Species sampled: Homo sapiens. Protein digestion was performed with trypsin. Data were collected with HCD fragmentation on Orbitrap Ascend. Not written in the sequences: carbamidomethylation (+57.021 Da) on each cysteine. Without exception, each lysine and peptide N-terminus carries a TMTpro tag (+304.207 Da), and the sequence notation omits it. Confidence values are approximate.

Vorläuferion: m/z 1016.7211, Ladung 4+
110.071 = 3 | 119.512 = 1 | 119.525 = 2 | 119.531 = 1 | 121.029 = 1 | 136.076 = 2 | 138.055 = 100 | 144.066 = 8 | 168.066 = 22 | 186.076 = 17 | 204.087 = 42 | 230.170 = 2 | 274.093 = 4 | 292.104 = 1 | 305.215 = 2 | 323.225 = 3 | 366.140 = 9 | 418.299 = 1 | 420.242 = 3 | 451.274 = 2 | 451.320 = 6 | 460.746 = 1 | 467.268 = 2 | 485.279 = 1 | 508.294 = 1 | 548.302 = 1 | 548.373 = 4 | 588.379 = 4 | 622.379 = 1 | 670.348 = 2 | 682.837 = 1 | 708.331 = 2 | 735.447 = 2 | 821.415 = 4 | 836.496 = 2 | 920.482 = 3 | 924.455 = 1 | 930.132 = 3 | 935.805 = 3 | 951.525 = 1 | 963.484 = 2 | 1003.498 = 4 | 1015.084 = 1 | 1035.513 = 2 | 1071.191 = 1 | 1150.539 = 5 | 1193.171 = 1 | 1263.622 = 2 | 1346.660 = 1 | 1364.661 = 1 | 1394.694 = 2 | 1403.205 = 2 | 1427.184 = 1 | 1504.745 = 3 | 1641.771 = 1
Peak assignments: 451.320 = y1, 588.379 = y2, 735.447 = y3, 836.496 = y4, 951.525 = y5, 420.242 = b1, 548.302 = b2, 708.331 = b3, 821.415 = b4, 920.482 = b5, 1035.513 = b6, 1150.539 = b7, 1263.622 = b8, 1364.661 = b9, 1641.771 = b11, 1346.660 = b9-H2O, 138.055 = HexNAc fragment oxonium, 144.066 = HexNAc fragment oxonium, 168.066 = HexNAc-2H2O oxonium, 186.076 = HexNAc-H2O oxonium, 204.087 = HexNAc oxonium, 366.140 = HexHexNAc oxonium, 935.805 = Y0 3+, 1003.498 = Y1 3+, 1071.191 = Y2 3+, 1403.205 = Y0 2+, 1504.745 = Y1 2+, 110.071 = immonium H, 136.076 = immonium Y, 305.215 = tag ion
ID: DQCIVDDITYNVNDTFHK with an N-glycan of about 1257 Da, composition not settled, taking the precursor as the M+1 isotope peak
Reliability: fairly high
Close rivals: n/a
Observed mass: 4062.855 Da